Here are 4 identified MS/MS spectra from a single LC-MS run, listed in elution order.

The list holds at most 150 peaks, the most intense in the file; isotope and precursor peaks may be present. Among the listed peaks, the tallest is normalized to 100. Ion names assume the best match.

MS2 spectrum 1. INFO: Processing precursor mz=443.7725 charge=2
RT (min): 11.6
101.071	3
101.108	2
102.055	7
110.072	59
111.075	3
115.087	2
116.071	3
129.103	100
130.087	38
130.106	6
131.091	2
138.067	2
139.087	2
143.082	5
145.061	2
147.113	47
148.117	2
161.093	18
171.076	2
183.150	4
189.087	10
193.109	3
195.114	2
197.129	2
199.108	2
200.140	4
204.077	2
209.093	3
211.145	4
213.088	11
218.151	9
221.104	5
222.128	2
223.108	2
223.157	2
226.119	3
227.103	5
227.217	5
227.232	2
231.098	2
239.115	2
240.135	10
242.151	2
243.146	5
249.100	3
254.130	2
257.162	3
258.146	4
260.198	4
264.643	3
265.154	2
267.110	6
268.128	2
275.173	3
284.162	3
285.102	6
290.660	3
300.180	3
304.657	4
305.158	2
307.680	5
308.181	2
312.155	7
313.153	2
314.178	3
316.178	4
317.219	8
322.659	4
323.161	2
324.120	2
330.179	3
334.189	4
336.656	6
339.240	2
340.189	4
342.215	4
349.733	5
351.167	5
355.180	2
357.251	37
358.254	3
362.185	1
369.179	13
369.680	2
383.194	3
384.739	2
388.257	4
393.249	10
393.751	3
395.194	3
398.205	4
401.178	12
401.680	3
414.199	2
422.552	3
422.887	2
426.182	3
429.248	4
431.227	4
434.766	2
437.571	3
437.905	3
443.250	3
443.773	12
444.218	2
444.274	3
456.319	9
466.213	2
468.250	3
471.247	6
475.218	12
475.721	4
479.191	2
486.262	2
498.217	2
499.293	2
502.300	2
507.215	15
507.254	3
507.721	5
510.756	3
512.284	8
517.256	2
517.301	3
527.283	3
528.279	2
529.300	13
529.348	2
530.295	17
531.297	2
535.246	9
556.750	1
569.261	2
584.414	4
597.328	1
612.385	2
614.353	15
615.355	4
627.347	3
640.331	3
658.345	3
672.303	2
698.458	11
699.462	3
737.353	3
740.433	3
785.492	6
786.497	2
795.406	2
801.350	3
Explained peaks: y1 +K at 147.113; y2 +L at 260.198; y3 +P at 357.251; y4 +V at 456.319; y5 +K at 584.414; y6 +N at 698.458; y6 2+ at 349.733; y7 +S at 785.492; y7 2+ at 393.249; b2 +TS at 189.087; b4 +NK at 431.227; b5 +V at 530.295; b6 +P at 627.347; b6 2+ at 314.178; b7 +L at 740.433; y1-H2O at 129.103; y1-NH3 at 130.087; y3-H2O at 339.240; y7-NH3 2+ at 384.739; b2-H2O at 171.076; b4-NH3 at 414.199; b5-H2O at 512.284; a2 at 161.093; a5 at 502.300; parent-H2O 2+ at 434.766; parent 2+ at 443.773; int(SNK) at 330.179; int(NKV) at 342.215; int(SNKV) at 429.248; K immonium at 101.108; y1-H2O M+1 at 130.106; y1-NH3 M+1 at 131.091; y1 M+1 at 148.117; y3 M+1 at 358.254; y7 2+ M+1 at 393.751; parent 2+ M+1 at 444.274; b5 M+1 at 531.297; y6 M+1 at 699.462; y7 M+1 at 786.497
Match: TSNKVPLK, 99%
Calculated mass: 885.5284 Da; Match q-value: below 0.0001
Apparently also in the isolation window: HM(+15.99)LHHEPDVAK (3+), giving y2 at 218.151; b2 at 285.102; y3 at 317.219; y5 at 529.300; b4 at 535.246; y6 at 658.345; b5 at 672.303; y7 at 795.406; b6 at 801.350

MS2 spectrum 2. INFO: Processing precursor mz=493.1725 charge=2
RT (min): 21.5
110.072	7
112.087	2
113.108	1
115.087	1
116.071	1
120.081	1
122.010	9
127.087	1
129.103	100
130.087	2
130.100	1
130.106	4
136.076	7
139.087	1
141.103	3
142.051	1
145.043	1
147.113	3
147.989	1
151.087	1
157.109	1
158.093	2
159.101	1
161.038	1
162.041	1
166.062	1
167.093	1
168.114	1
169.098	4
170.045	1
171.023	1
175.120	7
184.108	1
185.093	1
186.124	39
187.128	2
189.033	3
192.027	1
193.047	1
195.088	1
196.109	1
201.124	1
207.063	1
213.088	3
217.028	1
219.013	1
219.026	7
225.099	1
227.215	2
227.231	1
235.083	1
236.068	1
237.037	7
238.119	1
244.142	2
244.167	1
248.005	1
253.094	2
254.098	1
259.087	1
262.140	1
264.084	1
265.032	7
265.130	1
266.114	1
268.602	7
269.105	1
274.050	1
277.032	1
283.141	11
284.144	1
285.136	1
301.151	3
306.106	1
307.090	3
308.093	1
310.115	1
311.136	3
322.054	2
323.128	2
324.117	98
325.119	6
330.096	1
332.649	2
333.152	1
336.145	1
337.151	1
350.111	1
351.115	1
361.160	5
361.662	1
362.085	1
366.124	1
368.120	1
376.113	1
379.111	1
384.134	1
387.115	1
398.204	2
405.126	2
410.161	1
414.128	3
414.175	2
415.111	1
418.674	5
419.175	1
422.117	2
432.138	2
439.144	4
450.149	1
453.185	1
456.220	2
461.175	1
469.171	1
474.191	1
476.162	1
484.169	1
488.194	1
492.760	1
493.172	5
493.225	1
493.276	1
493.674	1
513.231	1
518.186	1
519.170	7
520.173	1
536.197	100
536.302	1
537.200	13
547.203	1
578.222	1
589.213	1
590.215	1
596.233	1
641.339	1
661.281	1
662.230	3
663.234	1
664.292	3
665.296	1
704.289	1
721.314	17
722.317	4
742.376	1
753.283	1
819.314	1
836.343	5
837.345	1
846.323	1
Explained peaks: y1 +R at 175.120; y2 +C[+45.9877] at 324.117; y3 +D at 439.144; y4 +P at 536.197; y4 2+ at 268.602; y5 +K at 664.292; y5 2+ at 332.649; y6 +G at 721.314; y6 2+ at 361.160; y7 +D at 836.343; y7 2+ at 418.674; b2 +C[+45.9877]D at 265.032; b3 +G at 322.054; b4 +K at 450.149; b5 +P at 547.203; b6 +D at 662.230; y1-H2O at 157.109; y1-NH3 at 158.093; y2-H2O at 306.106; y2-NH3 at 307.090; y3-NH3 at 422.117; y4-H2O at 518.186; y4-NH3 at 519.170; y6-NH3 at 704.289; y7-NH3 at 819.314; y7-NH3 2+ at 410.161; b4-H2O at 432.138; a1 at 122.010; a2 at 237.037; parent-H2O 2+ at 484.169; parent 2+ at 493.172; int(PD-CO) at 185.093; int(GK) at 186.124; int(PD) at 213.088; int(DGK) at 301.151; int(PDC[+45.9877]) at 362.085; int(DGKP) at 398.204; R-NH3 immonium at 112.087; int(GK) M+1 at 187.128; y4 2+ M+1 at 269.105; y2-NH3 M+1 at 308.093; y2 M+1 at 325.119; y5 2+ M+1 at 333.152; y6 2+ M+1 at 361.662; y7 2+ M+1 at 419.175; parent 2+ M+1 at 493.674; y4-NH3 M+1 at 520.173; y4 M+1 at 537.200; b6 M+1 at 663.234; y5 M+1 at 665.296; y6 M+1 at 722.317; y7 M+1 at 837.345
Match: C[+45.9877]DGKPDC[+45.9877]R, 90%

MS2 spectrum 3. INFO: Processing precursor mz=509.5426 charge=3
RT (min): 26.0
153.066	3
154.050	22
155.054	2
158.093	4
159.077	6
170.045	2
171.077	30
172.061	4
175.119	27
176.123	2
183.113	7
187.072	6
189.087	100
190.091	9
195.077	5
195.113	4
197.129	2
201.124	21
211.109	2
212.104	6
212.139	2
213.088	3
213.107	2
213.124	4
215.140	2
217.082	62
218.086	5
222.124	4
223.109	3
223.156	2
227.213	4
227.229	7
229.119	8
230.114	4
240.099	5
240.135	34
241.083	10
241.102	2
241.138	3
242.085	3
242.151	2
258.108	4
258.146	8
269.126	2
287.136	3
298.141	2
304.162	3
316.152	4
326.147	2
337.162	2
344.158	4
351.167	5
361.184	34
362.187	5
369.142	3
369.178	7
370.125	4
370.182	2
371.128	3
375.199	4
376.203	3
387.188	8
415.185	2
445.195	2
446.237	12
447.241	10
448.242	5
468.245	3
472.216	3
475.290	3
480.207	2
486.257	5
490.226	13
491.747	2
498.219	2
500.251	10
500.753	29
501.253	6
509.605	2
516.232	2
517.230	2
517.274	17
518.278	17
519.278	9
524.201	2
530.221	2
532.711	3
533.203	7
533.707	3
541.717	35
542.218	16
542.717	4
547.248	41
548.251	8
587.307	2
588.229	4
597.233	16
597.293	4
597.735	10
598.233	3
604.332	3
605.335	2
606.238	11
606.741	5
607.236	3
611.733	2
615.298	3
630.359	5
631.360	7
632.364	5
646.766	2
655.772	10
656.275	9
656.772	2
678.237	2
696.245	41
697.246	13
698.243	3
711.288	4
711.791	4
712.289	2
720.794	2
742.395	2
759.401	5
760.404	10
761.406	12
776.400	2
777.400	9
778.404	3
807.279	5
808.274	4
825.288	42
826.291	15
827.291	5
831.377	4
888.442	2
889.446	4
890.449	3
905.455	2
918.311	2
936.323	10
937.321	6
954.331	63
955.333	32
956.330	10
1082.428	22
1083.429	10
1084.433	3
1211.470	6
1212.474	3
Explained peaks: y1 +R at 175.119; y2 +E at 304.162; y3 +G at 361.184; y4 +E at 490.226; y5 +G at 547.248; y6 +C[+45.9877] at 696.245; y7 +E at 825.288; y8 +E at 954.331; y9 +K at 1082.428; y9 2+ at 541.717; y10 +E at 1211.470; y10 2+ at 606.238; y11 2+ +V at 655.772; b2 +SE at 217.082; b3 +V at 316.152; b4 +E at 445.195; b7 +KEE at 831.377; y1-NH3 at 158.093; y2-NH3 at 287.136; y3-NH3 at 344.158; y4-H2O at 472.216; y5-NH3 at 530.221; y6-H2O at 678.237; y7-H2O at 807.279; y8-H2O at 936.323; y9-H2O 2+ at 532.711; y9-NH3 2+ at 533.203; y10-H2O 2+ at 597.233; y11-H2O 2+ at 646.766; y12-H2O 2+ at 711.288; b3-H2O at 298.141; a2 at 189.087; int(GE-CO) at 159.077; int(GE) at 187.072; int(EV-CO) at 201.124; int(EV-H2O) at 211.109; int(EV) at 229.119; int(EK-H2O) at 240.135; int(EK) at 258.146; int(EKE-H2O) at 369.178; int(EKE) at 387.188; int(EVEK) at 486.257; int(EKEE) at 516.232; y1 M+1 at 176.123; a2 M+1 at 190.091; b2 M+1 at 218.086; int(EK-H2O) M+1 at 241.138; y3 M+1 at 362.187; int(EKE-H2O) M+1 at 370.182; y9-NH3 2+ M+1 at 533.707; y9 2+ M+1 at 542.218; y9 2+ M+2 at 542.717; y5 M+1 at 548.251; y10-H2O 2+ M+1 at 597.735; y10-H2O 2+ M+2 at 598.233; y10 2+ M+1 at 606.741; y11 2+ M+1 at 656.275; y11 2+ M+2 at 656.772; y6 M+1 at 697.246; y12-H2O 2+ M+1 at 711.791; y12-H2O 2+ M+2 at 712.289; y7 M+1 at 826.291; y7 M+2 at 827.291; y8-H2O M+1 at 937.321; y8 M+1 at 955.333; y8 M+2 at 956.330; y9 M+1 at 1083.429; y9 M+2 at 1084.433; y10 M+1 at 1212.474
Match: SEVEKEEC[+45.9877]GEGER, 90%

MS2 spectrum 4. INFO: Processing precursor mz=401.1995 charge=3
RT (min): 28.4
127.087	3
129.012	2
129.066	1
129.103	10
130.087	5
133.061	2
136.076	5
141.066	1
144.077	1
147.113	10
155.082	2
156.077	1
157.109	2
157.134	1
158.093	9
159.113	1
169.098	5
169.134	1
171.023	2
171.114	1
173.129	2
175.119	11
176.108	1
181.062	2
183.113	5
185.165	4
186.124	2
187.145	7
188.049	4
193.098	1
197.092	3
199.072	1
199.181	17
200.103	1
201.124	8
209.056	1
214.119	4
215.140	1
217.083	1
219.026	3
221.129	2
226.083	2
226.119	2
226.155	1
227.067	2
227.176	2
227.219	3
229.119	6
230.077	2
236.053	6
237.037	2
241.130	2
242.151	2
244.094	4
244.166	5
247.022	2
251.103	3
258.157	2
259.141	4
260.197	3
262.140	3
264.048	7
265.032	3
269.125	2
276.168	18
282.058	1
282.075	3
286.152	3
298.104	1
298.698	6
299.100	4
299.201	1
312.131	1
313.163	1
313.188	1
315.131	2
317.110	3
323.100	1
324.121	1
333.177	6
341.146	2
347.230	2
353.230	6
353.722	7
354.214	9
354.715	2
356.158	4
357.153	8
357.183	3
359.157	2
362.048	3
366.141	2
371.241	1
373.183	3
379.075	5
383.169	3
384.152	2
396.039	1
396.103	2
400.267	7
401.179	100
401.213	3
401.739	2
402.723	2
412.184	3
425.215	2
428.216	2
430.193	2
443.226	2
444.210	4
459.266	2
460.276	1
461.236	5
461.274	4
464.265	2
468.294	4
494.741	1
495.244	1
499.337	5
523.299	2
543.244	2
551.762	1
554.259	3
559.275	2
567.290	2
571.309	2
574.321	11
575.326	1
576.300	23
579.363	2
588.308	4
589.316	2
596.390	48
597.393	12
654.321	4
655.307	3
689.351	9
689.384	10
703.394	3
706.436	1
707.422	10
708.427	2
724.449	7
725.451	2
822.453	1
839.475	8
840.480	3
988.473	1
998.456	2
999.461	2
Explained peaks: y1 +K at 147.113; y2 +P at 244.166; y4 +VR at 499.337; y5 +P at 596.390; y5 2+ at 298.698; y6 +Q at 724.449; y7 +D at 839.475; y8 +C[+45.9877] at 988.473; y8 2+ at 494.741; y9 2+ +N at 551.762; b2 +VN at 214.119; y1-H2O at 129.103; y1-NH3 at 130.087; y2-H2O at 226.155; y5-NH3 at 579.363; y6-NH3 at 707.422; y6-NH3 2+ at 354.214; y7-NH3 at 822.453; y9-NH3 2+ at 543.244; b2-NH3 at 197.092; a2 at 186.124; int(DQP) at 341.146; int(PVR) at 353.230; int(NC[+45.9877]D) at 379.075; y5 2+ M+1 at 299.201; y6-NH3 2+ M+1 at 354.715; y8 2+ M+1 at 495.244; y5 M+1 at 597.393; y6-NH3 M+1 at 708.427; y6 M+1 at 725.451; y7 M+1 at 840.480
Match: VNC[+45.9877]DQPVRPK, 90%

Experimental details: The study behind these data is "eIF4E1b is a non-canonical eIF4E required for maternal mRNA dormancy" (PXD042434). Biological source: Danio rerio. The study asks how the germline-specific cap-binding protein eIF4E1b stores and represses maternal mRNAs in zebrafish. Interaction partners were identified by anti-GFP immunoprecipitation with mass spectrometry from oocytes and embryos expressing GFP-tagged eIF4E1b or eIF4E1c, with wild-type lysates as bead controls. TMT proteomics of embryo stages and proteomics of mutant gonads were also performed. Proteolysis was carried out with trypsin. Peptides were fragmented with HCD.